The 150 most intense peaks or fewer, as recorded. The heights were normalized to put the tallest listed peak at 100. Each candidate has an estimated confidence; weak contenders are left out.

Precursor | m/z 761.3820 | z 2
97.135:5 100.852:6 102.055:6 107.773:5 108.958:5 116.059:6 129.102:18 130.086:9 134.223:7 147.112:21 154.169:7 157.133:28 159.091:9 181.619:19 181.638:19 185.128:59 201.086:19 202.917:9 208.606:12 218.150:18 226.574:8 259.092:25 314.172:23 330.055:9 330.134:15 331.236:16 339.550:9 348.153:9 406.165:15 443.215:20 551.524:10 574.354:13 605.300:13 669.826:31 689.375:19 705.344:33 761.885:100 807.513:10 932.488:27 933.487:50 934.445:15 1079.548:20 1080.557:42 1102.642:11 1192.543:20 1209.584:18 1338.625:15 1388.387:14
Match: LAEEFGWDKDLAK
Confidence: high
Modifications: none
Formula: C70H104N16O22
Theoretical neutral mass: 1520.7511 Da
Matched intensity: 34%
Bond coverage: 9 of 12
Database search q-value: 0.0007
Precursor neutral mass: 1520.749 Da
Stretches of unproven order: L1-A2, G6-W7, K9-D10
Assigned peaks:
* 102.055 = immonium E
* 129.102 = y1-H2O
* 130.086 = y1-NH3
* 147.112 = y1
* 157.133 = a2
* 159.091 = immonium W
* 185.128 = b2
* 218.150 = y2
* 314.172 = b3
* 331.236 = y3
* 443.215 = b4
* 574.354 = y5
* 689.375 = y6
* 932.488 = y8
* 1079.548 = y9

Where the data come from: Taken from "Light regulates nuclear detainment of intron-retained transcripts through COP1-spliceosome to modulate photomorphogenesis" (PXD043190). Organism of origin: Arabidopsis thaliana. Experimental condition: genotype: DCS2 overexpression (YFP tag); treatment: immunoprecipitation bait DCS2 (YFP tag). The protease here was trypsin. The fragmentation method was HCD, and the measurements were made on Orbitrap Fusion.